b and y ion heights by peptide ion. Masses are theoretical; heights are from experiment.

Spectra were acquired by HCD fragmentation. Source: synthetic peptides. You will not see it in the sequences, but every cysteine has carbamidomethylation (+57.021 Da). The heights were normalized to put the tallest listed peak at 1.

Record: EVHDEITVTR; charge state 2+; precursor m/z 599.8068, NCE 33
BEGIN PEAKS
485.751=1.000 (y8++)
833.436=0.670 (y7+)
718.409=0.290 (y6+)
970.495=0.190 (y8+)
589.367=0.170 (y5+)
476.283=0.150 (y4+)
366.177=0.110 (b3+)
175.119=0.100 (y1+)
535.285=0.070 (y9++)
276.167=0.040 (y2+)
375.235=0.030 (y3+)
481.204=0.030 (b4+)
610.247=0.030 (b5+)
723.331=0.010 (b6+)
END PEAKS

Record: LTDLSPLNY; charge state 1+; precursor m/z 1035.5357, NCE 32
BEGIN PEAKS
506.261=1.000 (y4+)
296.124=0.540 (y2+)
330.166=0.260 (b3+)
593.293=0.150 (y5+)
530.282=0.140 (b5+)
409.208=0.090 (y3+)
627.335=0.080 (b6+)
215.139=0.050 (b2+)
443.250=0.050 (b4+)
182.081=0.030 (y1+)
740.419=0.030 (b7+)
854.462=0.020 (b8+)
END PEAKS

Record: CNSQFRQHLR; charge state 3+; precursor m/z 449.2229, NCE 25
BEGIN PEAKS
536.294=1.000 (y8++)
593.315=0.500 (y9++)
428.749=0.192 (y6++)
492.778=0.135 (y7++)
175.119=0.077 (y1+)
275.081=0.077 (b2+)
355.214=0.058 (y5++)
362.113=0.038 (b3+)
288.203=0.019 (y2+)
425.262=0.019 (y3+)
553.320=0.019 (y4+)
END PEAKS

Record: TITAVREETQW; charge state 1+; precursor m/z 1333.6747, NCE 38
BEGIN PEAKS
215.139=1.000 (b2+)
316.187=0.790 (b3+)
387.224=0.684 (b4+)
642.393=0.316 (b6+)
900.479=0.290 (b8+)
1018.495=0.211 (y8+)
486.292=0.158 (b5+)
1129.585=0.158 (b10+)
771.436=0.132 (b7+)
848.390=0.132 (y6+)
947.458=0.079 (y7+)
1001.526=0.079 (b9+)
205.097=0.039 (y1+)
333.156=0.039 (y2+)
END PEAKS

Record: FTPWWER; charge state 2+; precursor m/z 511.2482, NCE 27
BEGIN PEAKS
387.190=1.000 (y5++)
773.373=0.590 (y5+)
490.241=0.140 (y3+)
249.123=0.130 (b2+)
676.320=0.120 (y4+)
437.714=0.030 (y6++)
175.119=0.020 (y1+)
874.421=0.010 (y6+)
END PEAKS

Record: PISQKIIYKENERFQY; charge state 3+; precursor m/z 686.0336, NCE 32
BEGIN PEAKS
985.437=1.000 (y7+)
815.933=0.704 (y12++)
856.395=0.648 (y6+)
879.962=0.556 (y13++)
1276.596=0.426 (y9+)
182.081=0.407 (y1+)
1113.532=0.407 (y8+)
751.886=0.389 (y11++)
557.270=0.370 (y8++)
667.414=0.370 (b6+)
298.176=0.296 (b3+)
426.235=0.296 (b4+)
638.801=0.296 (y9++)
554.330=0.241 (b5+)
1389.680=0.241 (y10+)
613.309=0.204 (y4+)
695.344=0.204 (y10++)
742.352=0.204 (y5+)
780.498=0.185 (b7+)
211.144=0.167 (b2+)
943.561=0.111 (b8+)
310.140=0.093 (y2+)
600.853=0.093 (b10++)
536.332=0.074 (b9++)
800.446=0.074 (b13++)
938.010=0.074 (b15++)
1502.764=0.074 (y11+)
657.874=0.037 (b11++)
END PEAKS